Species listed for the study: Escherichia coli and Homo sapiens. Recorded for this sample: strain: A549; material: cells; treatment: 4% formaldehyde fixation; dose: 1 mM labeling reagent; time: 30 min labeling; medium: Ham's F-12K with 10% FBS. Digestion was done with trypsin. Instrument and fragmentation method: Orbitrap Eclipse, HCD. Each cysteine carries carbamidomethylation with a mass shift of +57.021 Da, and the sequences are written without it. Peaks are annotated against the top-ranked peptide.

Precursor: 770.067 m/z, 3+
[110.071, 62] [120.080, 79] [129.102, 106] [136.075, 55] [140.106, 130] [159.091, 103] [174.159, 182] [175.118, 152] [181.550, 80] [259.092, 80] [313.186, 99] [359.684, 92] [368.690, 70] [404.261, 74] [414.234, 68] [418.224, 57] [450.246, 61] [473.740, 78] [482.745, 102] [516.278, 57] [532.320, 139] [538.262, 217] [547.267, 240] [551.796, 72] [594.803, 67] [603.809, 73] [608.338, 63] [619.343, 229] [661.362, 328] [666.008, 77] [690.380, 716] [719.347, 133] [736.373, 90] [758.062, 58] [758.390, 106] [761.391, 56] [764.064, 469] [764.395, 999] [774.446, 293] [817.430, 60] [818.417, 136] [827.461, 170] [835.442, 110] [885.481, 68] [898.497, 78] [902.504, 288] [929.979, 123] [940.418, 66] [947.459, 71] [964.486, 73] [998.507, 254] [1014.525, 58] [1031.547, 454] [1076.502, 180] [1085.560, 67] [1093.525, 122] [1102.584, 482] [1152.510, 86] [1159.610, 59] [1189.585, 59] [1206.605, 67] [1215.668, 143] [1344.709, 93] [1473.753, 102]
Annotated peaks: y1 +R at 175.118, y3 +TK at 404.261, y4 +Q at 532.320, y5 +E at 661.362, y6 +L at 774.446, y7 +Q at 902.504, y8 +E at 1031.547, y8 2+ at 516.278, y9 +A at 1102.584, y9 2+ at 551.796, y10 +L at 1215.668, y10 2+ at 608.338, y11 +E at 1344.709, y12 +E at 1473.753, y16 2+ at 929.979, y17 2+ +H at 998.507, y17 3+ at 666.008, b2 +QK(prop) at 313.186, b3 +H at 450.246, b6 +SQA at 736.373, b6 2+ at 368.690, b7 +V at 835.442, b7 2+ at 418.224, b8 +E at 964.486, b8 2+ at 482.745, b9 +E at 1093.525, b9 2+ at 547.267, b10 +L at 1206.605, b10 2+ at 603.809, y7-NH3 at 885.481, y8-NH3 at 1014.525, y9-NH3 at 1085.560, b6-NH3 at 719.347, b6-H2O 2+ at 359.684, b7-H2O at 817.430, b7-NH3 at 818.417, b8-NH3 at 947.459, b8-H2O 2+ at 473.740, b9-NH3 at 1076.502, b9-H2O 2+ at 538.262, b10-NH3 at 1189.585, b10-H2O 2+ at 594.803, precursor-H2O 3+ at 764.064, precursor-NH3 3+ at 764.395, internal EE at 259.092, Imm-H at 110.071
Candidate: QK(prop)HSQAVEELAEQLEQTKR (confidence 90%)
Elemental formula: C97H162N30O35; Matched intensity: 75%; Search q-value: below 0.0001; Precursor neutral mass: 2307.179 Da; Order not shown by the fragments: Q1-K2, S4-A6, T17-K18